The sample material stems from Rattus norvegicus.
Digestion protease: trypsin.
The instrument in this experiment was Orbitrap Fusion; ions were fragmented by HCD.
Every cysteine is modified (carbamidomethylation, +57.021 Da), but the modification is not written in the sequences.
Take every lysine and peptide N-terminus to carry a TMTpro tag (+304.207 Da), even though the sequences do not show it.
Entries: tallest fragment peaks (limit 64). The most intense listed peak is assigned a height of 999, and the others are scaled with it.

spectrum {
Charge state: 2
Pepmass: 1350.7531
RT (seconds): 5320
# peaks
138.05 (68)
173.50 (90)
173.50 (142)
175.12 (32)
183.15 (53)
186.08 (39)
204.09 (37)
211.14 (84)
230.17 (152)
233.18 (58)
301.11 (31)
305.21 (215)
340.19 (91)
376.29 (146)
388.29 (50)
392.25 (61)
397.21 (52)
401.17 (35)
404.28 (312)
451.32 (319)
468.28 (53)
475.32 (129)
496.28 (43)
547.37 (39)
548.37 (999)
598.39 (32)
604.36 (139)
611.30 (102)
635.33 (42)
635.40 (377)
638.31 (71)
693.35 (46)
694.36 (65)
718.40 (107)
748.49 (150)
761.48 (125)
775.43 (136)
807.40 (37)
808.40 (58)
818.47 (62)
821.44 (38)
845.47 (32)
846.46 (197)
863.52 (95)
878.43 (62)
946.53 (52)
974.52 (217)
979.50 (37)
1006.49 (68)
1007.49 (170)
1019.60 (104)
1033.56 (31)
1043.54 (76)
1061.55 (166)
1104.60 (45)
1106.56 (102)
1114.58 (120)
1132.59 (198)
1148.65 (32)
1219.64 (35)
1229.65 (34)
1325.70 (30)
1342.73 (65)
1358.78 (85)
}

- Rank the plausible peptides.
  VAENGAQSAPLPLEGVDISPK [99%]

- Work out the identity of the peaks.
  {"183.15": "internal PL-CO", "211.14": "internal PL", "301.11": "internal ENG", "305.21": "whole tag", "340.19": "internal PLE", "376.29": "a1+", "397.21": "internal PLEG", "401.17": "internal EGVD", "404.28": "b1+", "451.32": "y1+", "475.32": "b2+", "496.28": "internal PLEGV", "548.37": "y2+", "604.36": "b3+", "611.30": "internal PLEGVD", "635.40": "y3+", "718.40": "b4+", "748.49": "y4+", "775.43": "b5+", "818.47": "a6+", "846.46": "b6+", "863.52": "y5+", "946.53": "a7+", "974.52": "b7+", "1019.60": "y7+", "1033.56": "a8+", "1043.54": "b8-H2O+", "1061.55": "b8+", "1104.60": "y19-H2O++", "1114.58": "b9-H2O+", "1132.59": "b9+", "1148.65": "y8+", "1229.65": "b10+", "1325.70": "b11-NH3+", "1342.73": "b11+", "1358.78": "y10+"}

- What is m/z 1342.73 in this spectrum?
  At m/z 1342.73: b11+, corresponding to the first 11 residues (VAENGAQSAPL), charge 1+.

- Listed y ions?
  y1, y2, y3, y4, y5, y7, y8 and y10.

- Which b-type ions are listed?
  b1, b2, b3, b4, b5, b6, b7, b8, b9, b10 and b11.